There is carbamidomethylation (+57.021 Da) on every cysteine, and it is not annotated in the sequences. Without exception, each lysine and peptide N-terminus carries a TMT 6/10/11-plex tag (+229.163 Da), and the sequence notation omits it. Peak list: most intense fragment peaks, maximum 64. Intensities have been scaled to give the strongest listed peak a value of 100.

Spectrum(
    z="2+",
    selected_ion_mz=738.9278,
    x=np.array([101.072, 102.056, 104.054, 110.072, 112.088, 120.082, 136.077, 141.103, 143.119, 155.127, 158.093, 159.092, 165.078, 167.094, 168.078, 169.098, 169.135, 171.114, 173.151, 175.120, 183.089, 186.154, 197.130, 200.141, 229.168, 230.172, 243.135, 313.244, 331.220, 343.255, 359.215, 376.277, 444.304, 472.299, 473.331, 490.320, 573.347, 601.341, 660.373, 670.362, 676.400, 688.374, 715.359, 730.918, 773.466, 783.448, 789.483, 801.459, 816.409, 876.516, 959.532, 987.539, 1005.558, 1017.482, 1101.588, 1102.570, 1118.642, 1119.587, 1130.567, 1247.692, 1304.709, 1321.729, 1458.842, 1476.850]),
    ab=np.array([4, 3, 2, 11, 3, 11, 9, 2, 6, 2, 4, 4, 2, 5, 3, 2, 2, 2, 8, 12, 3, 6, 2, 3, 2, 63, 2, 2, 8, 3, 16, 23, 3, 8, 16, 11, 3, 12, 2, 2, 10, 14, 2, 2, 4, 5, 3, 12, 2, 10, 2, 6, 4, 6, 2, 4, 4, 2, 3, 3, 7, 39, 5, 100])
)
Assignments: 102.056 [imm. E], 159.092 [imm. W], 230.172 [whole tag], 331.220 [a1], 359.215 [b1], 376.277 [y1], 444.304 [a2], 472.299 [b2], 490.320 [y2], 573.347 [a3], 601.341 [b3], 670.362 [b4-H2O], 676.400 [y3], 688.374 [b4], 773.466 [a5], 783.448 [b5-H2O], 789.483 [y4], 801.459 [b5], 876.516 [y5], 987.539 [b6], 1005.558 [y6], 1101.588 [b7], 1118.642 [y7], 1476.850 [precursor]
Rank 1: ELESLWNK
Estimated confidence: firm
Modified residues: only the fixed ones; Molecular formula: C62[13C]8H111N13[15N]2O19; Intensity explained: 61%; Protein: Glucose-1-phosphate cytidylyltransferase (rfbF, Q0K7Q2); Protein's organism: Cupriavidus necator; Measured neutral mass: 1475.841 Da; Order taken from the database: none

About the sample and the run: Sample from Cupriavidus necator H16. enzyme=trypsin. Spectra were acquired on Q Exactive. Charge deconvolution was applied to those fragments whose charge was readable.